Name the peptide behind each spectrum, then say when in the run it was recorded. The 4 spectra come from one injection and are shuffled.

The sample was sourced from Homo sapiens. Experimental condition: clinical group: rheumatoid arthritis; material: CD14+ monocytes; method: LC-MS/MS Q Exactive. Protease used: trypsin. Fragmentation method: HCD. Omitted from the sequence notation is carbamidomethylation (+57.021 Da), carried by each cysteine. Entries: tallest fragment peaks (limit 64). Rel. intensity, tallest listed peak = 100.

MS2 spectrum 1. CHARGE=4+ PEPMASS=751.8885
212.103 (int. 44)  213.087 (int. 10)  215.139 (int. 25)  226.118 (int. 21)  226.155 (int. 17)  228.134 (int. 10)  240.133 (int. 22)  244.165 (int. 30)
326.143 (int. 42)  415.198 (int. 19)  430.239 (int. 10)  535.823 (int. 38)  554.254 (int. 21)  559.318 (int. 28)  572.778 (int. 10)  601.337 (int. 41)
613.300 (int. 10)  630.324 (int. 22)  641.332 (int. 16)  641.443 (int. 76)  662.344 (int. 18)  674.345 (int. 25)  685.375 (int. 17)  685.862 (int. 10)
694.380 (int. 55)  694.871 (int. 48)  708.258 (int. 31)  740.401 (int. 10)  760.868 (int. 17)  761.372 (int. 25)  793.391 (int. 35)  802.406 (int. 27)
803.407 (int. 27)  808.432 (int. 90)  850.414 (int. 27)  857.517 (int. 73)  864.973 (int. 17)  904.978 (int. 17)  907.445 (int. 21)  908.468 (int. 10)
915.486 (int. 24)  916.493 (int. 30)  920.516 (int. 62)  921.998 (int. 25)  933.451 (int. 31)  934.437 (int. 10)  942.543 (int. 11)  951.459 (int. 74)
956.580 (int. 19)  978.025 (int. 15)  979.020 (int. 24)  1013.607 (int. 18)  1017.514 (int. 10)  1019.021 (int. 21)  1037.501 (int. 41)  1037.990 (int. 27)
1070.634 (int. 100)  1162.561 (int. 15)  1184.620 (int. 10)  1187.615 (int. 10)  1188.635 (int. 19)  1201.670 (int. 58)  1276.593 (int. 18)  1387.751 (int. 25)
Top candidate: KLMEQYGTPNNIDIWMGGVSEPLKRK (very high)
Marked peaks:
212.103 (int. 44)(internal-PN)  213.087 (int. 10)(n/a)  215.139 (int. 25)(n/a)  226.118 (int. 21)(n/a)  226.155 (int. 17)(n/a)  228.134 (int. 10)(internal-NI)  240.133 (int. 22)(n/a)  244.165 (int. 30)(n/a)
326.143 (int. 42)(internal-PNN)  415.198 (int. 19)(internal-DIW)  430.239 (int. 10)(n/a)  535.823 (int. 38)(y10++)  554.254 (int. 21)(internal-PNNID)  559.318 (int. 28)(n/a)  572.778 (int. 10)(b10-H2O++)  601.337 (int. 41)(y11++)
613.300 (int. 10)(b5-NH3)  630.324 (int. 22)(b5)  641.332 (int. 16)(n/a)  641.443 (int. 76)(y5)  662.344 (int. 18)(n/a)  674.345 (int. 25)(n/a)  685.375 (int. 17)(y18+++)  685.862 (int. 10)(y12-NH3++)
694.380 (int. 55)(y12++)  694.871 (int. 48)(n/a)  708.258 (int. 31)(n/a)  740.401 (int. 10)(n/a)  760.868 (int. 17)(n/a)  761.372 (int. 25)(n/a)  793.391 (int. 35)(b6)  802.406 (int. 27)(n/a)
803.407 (int. 27)(n/a)  808.432 (int. 90)(y14++)  850.414 (int. 27)(b7)  857.517 (int. 73)(y7)  864.973 (int. 17)(y15++)  904.978 (int. 17)(n/a)  907.445 (int. 21)(n/a)  908.468 (int. 10)(n/a)
915.486 (int. 24)(n/a)  916.493 (int. 30)(n/a)  920.516 (int. 62)(n/a)  921.998 (int. 25)(y16++)  933.451 (int. 31)(b8-H2O)  934.437 (int. 10)(b8-NH3)  942.543 (int. 11)(n/a)  951.459 (int. 74)(b8)
956.580 (int. 19)(y8)  978.025 (int. 15)(n/a)  979.020 (int. 24)(y17++)  1013.607 (int. 18)(y9)  1017.514 (int. 10)(n/a)  1019.021 (int. 21)(y18-NH3++)  1037.501 (int. 41)(n/a)  1037.990 (int. 27)(n/a)
1070.634 (int. 100)(y10)  1162.561 (int. 15)(b10)  1184.620 (int. 10)(n/a)  1187.615 (int. 10)(n/a)  1188.635 (int. 19)(n/a)  1201.670 (int. 58)(y11)  1276.593 (int. 18)(b11)  1387.751 (int. 25)(y12)
RT (min): 60.7

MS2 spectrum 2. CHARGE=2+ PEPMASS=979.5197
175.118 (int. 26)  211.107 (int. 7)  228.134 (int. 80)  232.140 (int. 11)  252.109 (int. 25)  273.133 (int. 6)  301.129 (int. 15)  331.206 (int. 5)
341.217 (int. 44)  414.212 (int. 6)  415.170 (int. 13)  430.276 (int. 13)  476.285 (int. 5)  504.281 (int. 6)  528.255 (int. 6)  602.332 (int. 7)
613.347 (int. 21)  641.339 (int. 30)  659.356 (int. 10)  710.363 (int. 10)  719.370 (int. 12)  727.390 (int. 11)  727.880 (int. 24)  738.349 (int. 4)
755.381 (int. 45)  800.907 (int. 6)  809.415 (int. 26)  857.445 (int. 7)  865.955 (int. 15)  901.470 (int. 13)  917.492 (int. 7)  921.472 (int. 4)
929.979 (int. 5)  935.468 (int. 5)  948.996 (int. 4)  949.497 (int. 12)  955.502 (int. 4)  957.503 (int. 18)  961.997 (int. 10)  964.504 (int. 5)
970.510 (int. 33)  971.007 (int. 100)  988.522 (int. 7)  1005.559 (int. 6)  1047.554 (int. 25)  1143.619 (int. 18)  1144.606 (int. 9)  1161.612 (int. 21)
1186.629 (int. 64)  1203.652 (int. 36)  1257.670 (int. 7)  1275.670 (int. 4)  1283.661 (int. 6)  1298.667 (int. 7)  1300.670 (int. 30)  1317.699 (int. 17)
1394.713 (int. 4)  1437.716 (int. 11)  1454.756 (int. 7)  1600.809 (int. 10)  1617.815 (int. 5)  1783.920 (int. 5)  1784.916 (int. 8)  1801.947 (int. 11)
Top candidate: VQIYHNPTANSFRVVGR (very high)
Marked peaks:
175.118 (int. 26)(y1)  211.107 (int. 7)(b2-NH3)  228.134 (int. 80)(b2)  232.140 (int. 11)(y2)  252.109 (int. 25)(internal-HN)  273.133 (int. 6)(internal-YH-CO)  301.129 (int. 15)(internal-YH)  331.206 (int. 5)(y3)
341.217 (int. 44)(b3)  414.212 (int. 6)(internal-IYH)  415.170 (int. 13)(internal-YHN)  430.276 (int. 13)(y4)  476.285 (int. 5)(a4)  504.281 (int. 6)(b4)  528.255 (int. 6)(internal-IYHN)  602.332 (int. 7)(y11++)
613.347 (int. 21)(a5)  641.339 (int. 30)(b5)  659.356 (int. 10)(y12++)  710.363 (int. 10)(n/a)  719.370 (int. 12)(y13-NH3++)  727.390 (int. 11)(a6)  727.880 (int. 24)(y13++)  738.349 (int. 4)(b6-NH3)
755.381 (int. 45)(b6)  800.907 (int. 6)(y14-NH3++)  809.415 (int. 26)(y14++)  857.445 (int. 7)(y15-NH3++)  865.955 (int. 15)(y15++)  901.470 (int. 13)(n/a)  917.492 (int. 7)(y8-NH3)  921.472 (int. 4)(y16-NH3++)
929.979 (int. 5)(y16++)  935.468 (int. 5)(b8-H2O)  948.996 (int. 4)(n/a)  949.497 (int. 12)(n/a)  955.502 (int. 4)(n/a)  957.503 (int. 18)(n/a)  961.997 (int. 10)(n/a)  964.504 (int. 5)(n/a)
970.510 (int. 33)(parent-H2O++)  971.007 (int. 100)(parent-NH3++)  988.522 (int. 7)(y9-NH3)  1005.559 (int. 6)(y9)  1047.554 (int. 25)(n/a)  1143.619 (int. 18)(n/a)  1144.606 (int. 9)(n/a)  1161.612 (int. 21)(n/a)
1186.629 (int. 64)(y11-NH3)  1203.652 (int. 36)(y11)  1257.670 (int. 7)(n/a)  1275.670 (int. 4)(n/a)  1283.661 (int. 6)(n/a)  1298.667 (int. 7)(n/a)  1300.670 (int. 30)(y12-NH3)  1317.699 (int. 17)(y12)
1394.713 (int. 4)(n/a)  1437.716 (int. 11)(n/a)  1454.756 (int. 7)(y13)  1600.809 (int. 10)(n/a)  1617.815 (int. 5)(y14)  1783.920 (int. 5)(b16)  1784.916 (int. 8)(b16 isotope)  1801.947 (int. 11)(n/a)
RT (min): 34.8

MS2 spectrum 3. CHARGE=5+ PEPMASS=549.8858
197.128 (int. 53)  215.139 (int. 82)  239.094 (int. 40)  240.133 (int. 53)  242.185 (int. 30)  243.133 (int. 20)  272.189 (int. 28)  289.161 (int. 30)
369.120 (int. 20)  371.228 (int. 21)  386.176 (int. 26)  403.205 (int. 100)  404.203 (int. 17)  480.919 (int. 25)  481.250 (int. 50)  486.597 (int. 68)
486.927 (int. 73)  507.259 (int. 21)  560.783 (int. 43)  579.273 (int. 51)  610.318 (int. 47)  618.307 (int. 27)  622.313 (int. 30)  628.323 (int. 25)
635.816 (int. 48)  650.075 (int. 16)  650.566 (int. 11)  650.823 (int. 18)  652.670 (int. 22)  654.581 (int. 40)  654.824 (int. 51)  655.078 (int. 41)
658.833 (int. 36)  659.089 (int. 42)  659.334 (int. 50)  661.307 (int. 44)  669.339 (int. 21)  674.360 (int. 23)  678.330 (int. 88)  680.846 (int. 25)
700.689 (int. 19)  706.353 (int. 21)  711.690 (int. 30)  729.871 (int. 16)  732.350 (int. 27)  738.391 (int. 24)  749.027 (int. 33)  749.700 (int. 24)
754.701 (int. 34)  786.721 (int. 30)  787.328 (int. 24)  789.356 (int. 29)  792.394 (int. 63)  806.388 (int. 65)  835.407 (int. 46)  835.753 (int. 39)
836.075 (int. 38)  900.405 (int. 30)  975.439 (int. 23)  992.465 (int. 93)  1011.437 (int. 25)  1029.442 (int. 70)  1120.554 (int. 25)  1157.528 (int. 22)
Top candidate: IKELEQEREDQKVKWQQFNNR (very high)
Marked peaks:
197.128 (int. 53)(n/a)  215.139 (int. 82)(n/a)  239.094 (int. 40)(n/a)  240.133 (int. 53)(n/a)  242.185 (int. 30)(b2)  243.133 (int. 20)(n/a)  272.189 (int. 28)(n/a)  289.161 (int. 30)(y2)
369.120 (int. 20)(n/a)  371.228 (int. 21)(b3)  386.176 (int. 26)(y3-NH3)  403.205 (int. 100)(y3)  404.203 (int. 17)(n/a)  480.919 (int. 25)(n/a)  481.250 (int. 50)(n/a)  486.597 (int. 68)(n/a)
486.927 (int. 73)(n/a)  507.259 (int. 21)(n/a)  560.783 (int. 43)(y8++)  579.273 (int. 51)(n/a)  610.318 (int. 47)(y9++)  618.307 (int. 27)(n/a)  622.313 (int. 30)(n/a)  628.323 (int. 25)(n/a)
635.816 (int. 48)(b10++)  650.075 (int. 16)(n/a)  650.566 (int. 11)(n/a)  650.823 (int. 18)(n/a)  652.670 (int. 22)(n/a)  654.581 (int. 40)(n/a)  654.824 (int. 51)(n/a)  655.078 (int. 41)(n/a)
658.833 (int. 36)(n/a)  659.089 (int. 42)(n/a)  659.334 (int. 50)(n/a)  661.307 (int. 44)(y5-NH3)  669.339 (int. 21)(n/a)  674.360 (int. 23)(y10++)  678.330 (int. 88)(y5)  680.846 (int. 25)(n/a)
700.689 (int. 19)(n/a)  706.353 (int. 21)(n/a)  711.690 (int. 30)(y16+++)  729.871 (int. 16)(y11-NH3++)  732.350 (int. 27)(n/a)  738.391 (int. 24)(y11++)  749.027 (int. 33)(n/a)  749.700 (int. 24)(n/a)
754.701 (int. 34)(y17+++)  786.721 (int. 30)(n/a)  787.328 (int. 24)(n/a)  789.356 (int. 29)(y6-NH3)  792.394 (int. 63)(y18+++)  806.388 (int. 65)(y6)  835.407 (int. 46)(y19+++)  835.753 (int. 39)(n/a)
836.075 (int. 38)(n/a)  900.405 (int. 30)(n/a)  975.439 (int. 23)(y7-NH3)  992.465 (int. 93)(y7)  1011.437 (int. 25)(n/a)  1029.442 (int. 70)(n/a)  1120.554 (int. 25)(y8)  1157.528 (int. 22)(n/a)
RT (min): 26.3

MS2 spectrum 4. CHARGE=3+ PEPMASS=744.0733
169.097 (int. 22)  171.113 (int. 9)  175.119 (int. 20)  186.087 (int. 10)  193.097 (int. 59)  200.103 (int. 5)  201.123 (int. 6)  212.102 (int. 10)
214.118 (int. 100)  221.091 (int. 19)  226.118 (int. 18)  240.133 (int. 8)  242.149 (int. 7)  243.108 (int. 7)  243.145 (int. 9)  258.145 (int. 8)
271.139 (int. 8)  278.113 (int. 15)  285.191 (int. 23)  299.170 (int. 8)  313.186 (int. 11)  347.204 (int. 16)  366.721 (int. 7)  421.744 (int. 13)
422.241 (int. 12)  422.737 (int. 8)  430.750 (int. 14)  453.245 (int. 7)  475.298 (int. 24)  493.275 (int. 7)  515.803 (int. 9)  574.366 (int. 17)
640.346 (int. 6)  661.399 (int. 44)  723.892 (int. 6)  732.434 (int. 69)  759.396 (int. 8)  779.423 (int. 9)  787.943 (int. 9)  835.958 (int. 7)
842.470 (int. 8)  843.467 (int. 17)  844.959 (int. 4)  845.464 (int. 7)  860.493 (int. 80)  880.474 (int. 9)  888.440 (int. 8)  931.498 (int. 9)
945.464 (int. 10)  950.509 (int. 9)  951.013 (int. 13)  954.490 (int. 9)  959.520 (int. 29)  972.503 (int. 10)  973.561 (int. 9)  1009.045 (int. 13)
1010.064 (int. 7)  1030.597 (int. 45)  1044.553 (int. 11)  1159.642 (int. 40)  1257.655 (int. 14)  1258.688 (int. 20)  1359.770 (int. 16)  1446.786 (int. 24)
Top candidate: AAAVGTANKSTVEGIQASVKTAR (very high)
Marked peaks:
169.097 (int. 22)(n/a)  171.113 (int. 9)(internal-AV)  175.119 (int. 20)(y1)  186.087 (int. 10)(internal-AN)  193.097 (int. 59)(n/a)  200.103 (int. 5)(internal-QA)  201.123 (int. 6)(internal-TV)  212.102 (int. 10)(n/a)
214.118 (int. 100)(b3)  221.091 (int. 19)(n/a)  226.118 (int. 18)(n/a)  240.133 (int. 8)(internal-VGT-H2O)  242.149 (int. 7)(internal-IQ)  243.108 (int. 7)(n/a)  243.145 (int. 9)(internal-NK)  258.145 (int. 8)(internal-VGT)
271.139 (int. 8)(n/a)  278.113 (int. 15)(n/a)  285.191 (int. 23)(a4)  299.170 (int. 8)(internal-GIQ)  313.186 (int. 11)(b4)  347.204 (int. 16)(y3)  366.721 (int. 7)(y7++)  421.744 (int. 13)(y8-H2O++)
422.241 (int. 12)(y8-NH3++)  422.737 (int. 8)(n/a)  430.750 (int. 14)(y8++)  453.245 (int. 7)(b6-H2O)  475.298 (int. 24)(y4)  493.275 (int. 7)(n/a)  515.803 (int. 9)(y10++)  574.366 (int. 17)(y5)
640.346 (int. 6)(n/a)  661.399 (int. 44)(y6)  723.892 (int. 6)(y14++)  732.434 (int. 69)(y7)  759.396 (int. 8)(n/a)  779.423 (int. 9)(y15-NH3++)  787.943 (int. 9)(y15++)  835.958 (int. 7)(y16-H2O++)
842.470 (int. 8)(n/a)  843.467 (int. 17)(y8-NH3)  844.959 (int. 4)(y16++)  845.464 (int. 7)(y16++ isotope)  860.493 (int. 80)(y8)  880.474 (int. 9)(y17++)  888.440 (int. 8)(n/a)  931.498 (int. 9)(n/a)
945.464 (int. 10)(n/a)  950.509 (int. 9)(y19-H2O++)  951.013 (int. 13)(y19-NH3++)  954.490 (int. 9)(b11-H2O)  959.520 (int. 29)(y19++)  972.503 (int. 10)(b11)  973.561 (int. 9)(n/a)  1009.045 (int. 13)(y20++)
1010.064 (int. 7)(n/a)  1030.597 (int. 45)(y10)  1044.553 (int. 11)(n/a)  1159.642 (int. 40)(y11)  1257.655 (int. 14)(b14)  1258.688 (int. 20)(n/a)  1359.770 (int. 16)(y13)  1446.786 (int. 24)(y14)
RT (min): 26.1